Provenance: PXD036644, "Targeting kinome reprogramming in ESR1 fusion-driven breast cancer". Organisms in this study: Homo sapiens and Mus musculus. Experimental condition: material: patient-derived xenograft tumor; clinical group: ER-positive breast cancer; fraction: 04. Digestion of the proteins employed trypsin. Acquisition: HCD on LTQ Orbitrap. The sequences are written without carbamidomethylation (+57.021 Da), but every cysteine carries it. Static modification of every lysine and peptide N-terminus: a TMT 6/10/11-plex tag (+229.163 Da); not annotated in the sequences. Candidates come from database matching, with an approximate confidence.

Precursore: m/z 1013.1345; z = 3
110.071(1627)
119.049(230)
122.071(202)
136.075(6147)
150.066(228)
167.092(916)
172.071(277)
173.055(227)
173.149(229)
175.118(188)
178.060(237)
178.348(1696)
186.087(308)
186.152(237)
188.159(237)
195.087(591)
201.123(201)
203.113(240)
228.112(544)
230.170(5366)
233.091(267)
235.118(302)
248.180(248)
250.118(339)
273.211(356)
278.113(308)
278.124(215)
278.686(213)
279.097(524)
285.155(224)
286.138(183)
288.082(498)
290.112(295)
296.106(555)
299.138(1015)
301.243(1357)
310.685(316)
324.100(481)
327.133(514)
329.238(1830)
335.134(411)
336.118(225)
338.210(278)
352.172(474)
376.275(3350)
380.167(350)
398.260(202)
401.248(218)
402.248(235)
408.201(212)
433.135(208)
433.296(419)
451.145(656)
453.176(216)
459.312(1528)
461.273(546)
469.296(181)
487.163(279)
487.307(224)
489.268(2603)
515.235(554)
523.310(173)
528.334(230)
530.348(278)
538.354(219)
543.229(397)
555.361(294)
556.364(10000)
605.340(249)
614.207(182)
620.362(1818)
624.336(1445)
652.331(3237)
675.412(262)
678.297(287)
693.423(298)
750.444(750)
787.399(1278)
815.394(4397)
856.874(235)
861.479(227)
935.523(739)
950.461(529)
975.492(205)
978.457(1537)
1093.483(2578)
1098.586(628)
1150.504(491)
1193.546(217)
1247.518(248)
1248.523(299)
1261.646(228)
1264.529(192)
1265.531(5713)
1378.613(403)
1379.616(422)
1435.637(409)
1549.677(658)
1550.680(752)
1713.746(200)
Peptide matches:
* VCYYYDGDIGNYYYGQGHPM(ox)K	0.98
PTMs: oxidation on M20
Error: -0.4 ppm
Share of listed intensity explained: 85%
Backbone bonds with an ion: 14 of 20
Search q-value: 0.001
Observed mass: 3036.382 Da
Order taken from the database: Y12-H18
Identified fragments:
110.071,imm. H
136.075,imm. Y
167.092,internal GH-CO
172.071,internal GN
173.055,internal DG
186.087,internal GQ
195.087,internal GH
230.170,whole tag
235.118,internal HP
250.118,internal NY-CO
278.113,internal NY
278.686,y3-CH4SO(2+)
279.097,internal YD
285.155,internal IGN
286.138,internal GDI
288.082,internal DGD
296.106,internal CY-CO
299.138,internal YY-CO
301.243,a1
310.685,y3(2+)
324.100,internal CY
327.133,internal YY
329.238,b1
335.134,internal GNY
336.118,internal YDG
376.275,y1
380.167,internal GQGH
451.145,internal YDGD
459.312,y2-CH4SO
461.273,a2
487.163,internal CYY
489.268,b2
523.310,y2
556.364,y3-CH4SO
620.362,y3
624.336,a3
652.331,b3
693.423,y4-CH4SO
750.444,y5-CH4SO
787.399,a4
815.394,b4
935.523,y7-CH4SO
950.461,a5
978.457,b5
1093.483,b6
1098.586,y8-CH4SO
1150.504,b7
1247.518,b8-H2O
1248.523,b8-H2O+i
1261.646,y9-CH4SO
1265.531,b8
1378.613,b9
1379.616,b9+i
1435.637,b10
1549.677,b11
1550.680,b11+i